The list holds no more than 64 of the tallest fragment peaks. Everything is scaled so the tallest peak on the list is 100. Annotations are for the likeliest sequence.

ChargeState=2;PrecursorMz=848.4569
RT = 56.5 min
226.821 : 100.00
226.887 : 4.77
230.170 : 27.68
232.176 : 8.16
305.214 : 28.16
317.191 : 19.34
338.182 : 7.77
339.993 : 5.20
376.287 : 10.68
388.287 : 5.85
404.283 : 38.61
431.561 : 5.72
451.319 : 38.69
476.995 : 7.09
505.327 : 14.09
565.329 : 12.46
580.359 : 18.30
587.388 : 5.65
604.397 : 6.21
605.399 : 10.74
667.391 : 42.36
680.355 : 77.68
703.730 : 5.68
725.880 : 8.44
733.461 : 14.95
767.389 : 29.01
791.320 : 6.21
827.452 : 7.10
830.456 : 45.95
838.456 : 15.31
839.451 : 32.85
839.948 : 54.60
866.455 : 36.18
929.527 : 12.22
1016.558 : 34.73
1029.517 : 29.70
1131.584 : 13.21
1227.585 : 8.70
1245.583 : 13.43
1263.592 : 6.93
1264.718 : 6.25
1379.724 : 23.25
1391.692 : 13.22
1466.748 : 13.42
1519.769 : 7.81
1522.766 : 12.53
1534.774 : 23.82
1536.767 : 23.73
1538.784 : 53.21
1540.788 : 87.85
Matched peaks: 451.319 = y1, 580.359 = y2, 667.391 = y3, 830.456 = y4, 929.527 = y5, 1016.558 = y6, 1131.584 = y7, 565.329 = b2, 680.355 = b3, 767.389 = b4, 866.455 = b5, 1029.517 = b6, 1245.583 = b8, 1227.585 = b8-18, 838.456 = a5, 839.451 = parent-18(2+), 839.948 = parent-17(2+), 305.214 = whole tag
First choice: (+304.21)-PYDSVYSEK(+304.21) [99%]
Mods: a TMTpro tag on the N-terminus and a TMTpro tag on K9
Chemical formula: C65[13C]14H120N12[15N]4O24
Calculated mass: 1694.9012 Da
Precursor mass error: -1.2 ppm
Matched intensity: 48%
Bond coverage: 7 of 8
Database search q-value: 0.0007

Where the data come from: The peptides come from proteins digested with trypsin. What were the spectra measured on? Orbitrap Fusion Lumos.